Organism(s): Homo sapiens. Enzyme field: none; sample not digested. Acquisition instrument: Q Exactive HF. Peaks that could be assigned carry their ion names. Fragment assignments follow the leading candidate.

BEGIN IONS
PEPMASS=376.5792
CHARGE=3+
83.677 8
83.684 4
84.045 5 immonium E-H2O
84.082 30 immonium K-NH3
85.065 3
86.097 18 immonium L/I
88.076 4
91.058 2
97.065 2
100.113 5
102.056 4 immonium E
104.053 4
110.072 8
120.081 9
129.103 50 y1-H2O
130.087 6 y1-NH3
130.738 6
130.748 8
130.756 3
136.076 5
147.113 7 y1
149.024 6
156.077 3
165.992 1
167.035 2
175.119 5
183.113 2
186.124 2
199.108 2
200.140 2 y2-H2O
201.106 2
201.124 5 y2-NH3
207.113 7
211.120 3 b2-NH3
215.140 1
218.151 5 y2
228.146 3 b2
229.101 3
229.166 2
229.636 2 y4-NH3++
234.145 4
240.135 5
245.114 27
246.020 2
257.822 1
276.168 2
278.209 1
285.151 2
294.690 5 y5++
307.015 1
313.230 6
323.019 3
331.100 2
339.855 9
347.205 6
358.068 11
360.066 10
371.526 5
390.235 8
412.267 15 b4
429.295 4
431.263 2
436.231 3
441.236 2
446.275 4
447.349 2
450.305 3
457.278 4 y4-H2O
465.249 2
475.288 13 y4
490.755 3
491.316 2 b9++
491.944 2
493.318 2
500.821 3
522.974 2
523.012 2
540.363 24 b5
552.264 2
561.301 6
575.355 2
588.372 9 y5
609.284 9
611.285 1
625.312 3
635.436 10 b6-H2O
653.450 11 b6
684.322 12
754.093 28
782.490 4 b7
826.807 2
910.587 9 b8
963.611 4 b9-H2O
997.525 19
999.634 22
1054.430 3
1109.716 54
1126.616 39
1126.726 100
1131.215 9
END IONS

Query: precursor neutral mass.
1126.716 Da, which is the difference m/z − 1.00728 multiplied by 3.

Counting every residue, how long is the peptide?
Length: 10 residues.

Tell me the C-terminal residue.
K (lysine).

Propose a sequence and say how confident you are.
ARIAKLEKAK
Confidence: 0.99

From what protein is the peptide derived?
Large ribosomal subunit protein eL8 (RPL7A, P62424), residues 248 to 257.

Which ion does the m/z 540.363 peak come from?
That's b5 at m/z 540.363, in other words the first 5 residues (ARIAK), charge 1+.

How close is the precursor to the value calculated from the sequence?
Taking 376.5802 as the calculated m/z, the error equals -2.5 ppm.

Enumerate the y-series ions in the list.
y1, y2, y4 and y5.